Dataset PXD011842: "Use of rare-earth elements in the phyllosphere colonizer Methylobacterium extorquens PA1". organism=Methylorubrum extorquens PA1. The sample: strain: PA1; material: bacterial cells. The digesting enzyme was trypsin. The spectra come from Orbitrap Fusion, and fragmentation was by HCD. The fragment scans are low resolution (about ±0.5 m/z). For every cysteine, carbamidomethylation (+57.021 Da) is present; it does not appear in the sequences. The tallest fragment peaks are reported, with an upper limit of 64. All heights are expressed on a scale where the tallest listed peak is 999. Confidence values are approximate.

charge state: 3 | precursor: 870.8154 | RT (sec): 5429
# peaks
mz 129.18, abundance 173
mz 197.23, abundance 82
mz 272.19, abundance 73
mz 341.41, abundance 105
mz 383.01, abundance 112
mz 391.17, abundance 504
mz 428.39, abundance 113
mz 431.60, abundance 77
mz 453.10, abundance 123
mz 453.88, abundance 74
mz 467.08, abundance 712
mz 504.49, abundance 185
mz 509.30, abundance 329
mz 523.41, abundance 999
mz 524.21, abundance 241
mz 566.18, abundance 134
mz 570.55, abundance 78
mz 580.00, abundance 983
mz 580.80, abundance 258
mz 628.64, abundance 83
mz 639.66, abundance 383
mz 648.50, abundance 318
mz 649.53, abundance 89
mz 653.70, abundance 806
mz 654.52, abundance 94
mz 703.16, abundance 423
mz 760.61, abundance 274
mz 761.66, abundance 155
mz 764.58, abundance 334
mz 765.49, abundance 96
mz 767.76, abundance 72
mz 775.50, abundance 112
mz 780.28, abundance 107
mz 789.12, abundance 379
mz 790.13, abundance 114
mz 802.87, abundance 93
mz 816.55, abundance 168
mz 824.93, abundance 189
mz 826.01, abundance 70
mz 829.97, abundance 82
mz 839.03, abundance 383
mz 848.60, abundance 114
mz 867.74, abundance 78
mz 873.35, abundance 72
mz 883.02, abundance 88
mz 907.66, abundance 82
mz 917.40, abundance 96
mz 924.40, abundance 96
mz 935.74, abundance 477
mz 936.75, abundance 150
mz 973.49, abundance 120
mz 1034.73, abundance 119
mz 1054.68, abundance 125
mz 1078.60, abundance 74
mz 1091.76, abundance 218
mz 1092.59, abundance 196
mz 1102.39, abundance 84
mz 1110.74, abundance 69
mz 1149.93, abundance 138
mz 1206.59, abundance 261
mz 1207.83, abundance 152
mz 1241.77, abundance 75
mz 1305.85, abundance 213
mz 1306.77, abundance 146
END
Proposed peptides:
- KAIDAAGHPALLFVDGVSSIGSLPFK, 0.99
PTMs: none | Elemental formula: C121H192N30O34 | Calculated monoisotopic mass: 2609.4217 Da | Intensity explained: 62% | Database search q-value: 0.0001 | Order not shown by the fragments: G7-H8, F13-V14, S19-I20, G21-S22, P24-K26
Peak assignments: y1-H2O+ at 129.18 | b8++ at 383.01 | b4+ at 428.39 | b9++ at 431.60 | b10++ at 467.08 | y4+ at 504.49 | b11++ at 523.41 | b6+ at 570.55 | b12++ at 580.00 | y6+ at 648.50 | y6+ iso1 at 649.53 | b13++ or y13++ at 653.70 | b14++ at 703.16 | b15++ at 760.61 | b8+ at 764.58 | b8+ iso1 at 765.49 | b16-H2O++ at 780.28 | b16++ at 789.12 | y8+ at 848.60 | b18-H2O++ at 873.35 | y18++ at 924.40 | y9+ at 935.74 | y9+ iso1 at 936.75 | y10+ at 1034.73 | y11+ at 1091.76 | b23++ at 1110.74 | y23++ at 1149.93 | y24++ at 1206.59 | y25++ at 1241.77 | y13+ or b13+ at 1305.85